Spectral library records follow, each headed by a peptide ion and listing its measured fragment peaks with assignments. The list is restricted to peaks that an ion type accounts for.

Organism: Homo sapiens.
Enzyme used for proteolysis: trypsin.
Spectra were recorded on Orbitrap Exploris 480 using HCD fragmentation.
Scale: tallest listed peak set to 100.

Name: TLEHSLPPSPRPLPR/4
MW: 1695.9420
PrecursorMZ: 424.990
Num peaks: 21
110.071 25 imm. H
175.118 16 y1
187.143 41 a2
215.138 11 b2
339.537 11 y9+++
359.720 11 y6-NH3++
368.234 7 y6++
411.747 14 y7++
451.269 12 y8-H2O++
451.764 14 y8-NH3++
451.927 16 y12+++
460.274 85 y8++
482.304 8 y4
500.289 13 y9-NH3++
508.800 100 y9++
565.342 16 y10++
568.267 5 b5
608.858 39 y11++
663.336 6 b6-H2O
677.386 5 y12++
718.431 9 y6-NH3
ID confidence: 0.99

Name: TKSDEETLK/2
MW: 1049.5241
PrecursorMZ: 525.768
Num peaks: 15
129.102 100 y1-H2O
130.086 14 y1-NH3
147.112 24 y1
212.138 4 b2-H2O
213.121 2 b2-NH3
230.149 7 b2
260.196 3 y2
361.242 4 y3
466.728 2 y8-NH3++
475.240 4 y8++
516.757 3 p-H2O++
619.322 5 y5
734.351 4 y6
803.368 4 y7-H2O
821.386 38 y7
ID confidence: 0.99

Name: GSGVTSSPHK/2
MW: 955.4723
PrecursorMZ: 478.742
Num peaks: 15
117.065 13 a2
129.102 85 y1-H2O
130.086 16 y1-NH3
145.060 12 b2
147.112 17 y1
184.071 26 b3-H2O
235.117 19 internal PH
266.160 13 y2-H2O
284.169 15 y2
328.670 13 y6++
363.214 11 y3-H2O
381.223 31 y3
468.249 12 y4
555.284 25 y5
656.336 100 y6
ID confidence: 0.99

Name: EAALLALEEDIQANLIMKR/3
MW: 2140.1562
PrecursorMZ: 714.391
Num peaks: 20
157.132 39 internal AL-CO
173.091 38 a2
175.118 37 y1
185.128 86 internal AL
201.086 48 b2
254.113 24 b3-H2O
272.123 71 b3
298.211 40 internal ALL
303.212 28 y2
367.193 42 b4-H2O
434.250 25 y3
660.414 23 y5
774.464 42 y6
786.918 42 y13++
822.440 59 y14++
845.500 61 y7
973.561 100 y8
1086.634 27 y9
1201.679 43 y10
1330.704 52 y11
ID confidence: 0.99

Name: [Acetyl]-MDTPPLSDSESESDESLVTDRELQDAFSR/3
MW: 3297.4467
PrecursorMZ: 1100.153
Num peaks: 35
120.080 8 imm. F
146.063 9 a1
174.058 19 b1
175.118 9 y1
189.086 19 internal DT-CO
199.071 7 internal DT-H2O
201.123 6 internal LS
217.081 5 internal DT
289.084 17 b2
308.196 9 internal PPL
362.136 5 a3
372.121 16 b3-H2O
390.131 7 b3
395.227 5 internal PPLS
469.174 5 b4-H2O
480.255 31 y4
510.257 7 internal PPLSD
527.294 11 internal RELQ
561.289 8 y9++
818.909 5 y14++
883.438 11 y15++
883.936 14 y15++ 13C
932.436 4 y16-NH3++
970.443 100 y26+++
984.469 7 y17++
1092.505 14 y19++
1121.564 5 y9
1200.545 23 y21++
1301.566 20 y23++
1302.067 36 y23++ 13C
1358.120 9 y24++
1398.115 5 y25-NH3++
1406.635 27 y25++
1446.665 7 y26-NH3++
1455.162 26 y26++
ID confidence: 0.99

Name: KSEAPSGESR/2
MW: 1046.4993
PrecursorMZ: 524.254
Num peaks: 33
112.086 3 imm. R-NH3
175.119 7 y1
185.091 2 internal PS
198.123 6 b2-H2O
199.071 7 internal SE-H2O
199.107 4 b2-NH3
216.134 9 b2
217.082 6 internal SE
245.123 2 y2-NH3
262.150 27 y2
288.118 4 internal SEA
316.652 7 y6++
327.165 3 b3-H2O
328.150 2 b3-NH3
345.175 4 b3
371.153 4 internal PSGE
388.216 4 a4
398.206 3 b4-H2O
416.214 9 b4
448.216 2 y4
515.252 9 p-H2O++
515.744 10 p-NH3++
535.248 8 y5
614.286 3 y6-H2O
615.271 7 y6-NH3
632.297 94 y6
686.309 3 y7-NH3
703.333 45 y7
786.348 5 b8
814.368 5 y8-H2O
832.376 41 y8
901.408 9 y9-H2O
919.408 100 y9
ID confidence: 0.99